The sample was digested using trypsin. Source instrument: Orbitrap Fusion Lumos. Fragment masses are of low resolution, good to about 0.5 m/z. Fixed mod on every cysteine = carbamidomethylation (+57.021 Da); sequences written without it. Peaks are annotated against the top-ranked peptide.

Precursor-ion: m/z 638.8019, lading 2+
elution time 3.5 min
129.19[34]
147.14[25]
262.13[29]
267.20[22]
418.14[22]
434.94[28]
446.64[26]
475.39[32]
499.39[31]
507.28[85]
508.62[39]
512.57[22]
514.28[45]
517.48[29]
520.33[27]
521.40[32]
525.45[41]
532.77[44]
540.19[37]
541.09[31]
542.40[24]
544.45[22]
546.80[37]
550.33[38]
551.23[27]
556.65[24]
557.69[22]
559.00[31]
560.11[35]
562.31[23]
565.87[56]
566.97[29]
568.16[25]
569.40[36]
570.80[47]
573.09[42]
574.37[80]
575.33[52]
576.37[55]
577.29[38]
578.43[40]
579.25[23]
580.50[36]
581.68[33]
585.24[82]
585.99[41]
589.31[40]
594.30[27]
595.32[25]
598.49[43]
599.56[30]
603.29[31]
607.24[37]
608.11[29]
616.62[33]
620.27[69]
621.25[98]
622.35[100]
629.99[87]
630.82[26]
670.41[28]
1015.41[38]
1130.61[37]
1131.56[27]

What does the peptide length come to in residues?
11 residues in total.

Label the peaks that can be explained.
147.14 -> y(1), 262.13 -> y(2), 520.33 -> y(4), 607.24 -> y(5), 514.28 -> b(4), 670.41 -> b(6), 1015.41 -> b(9), 1130.61 -> b(10), 129.19 -> a(1) or y(1)-H2O, 629.99 -> prec-H2O++, 1131.56 -> b(10) iso1

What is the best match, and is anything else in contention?
RYGHGVSEEDK (99%)

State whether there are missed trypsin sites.
1; cleavage was missed after R1.

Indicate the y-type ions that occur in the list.
y1, y2, y4 and y5.

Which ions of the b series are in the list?
b4, b6, b9 and b10.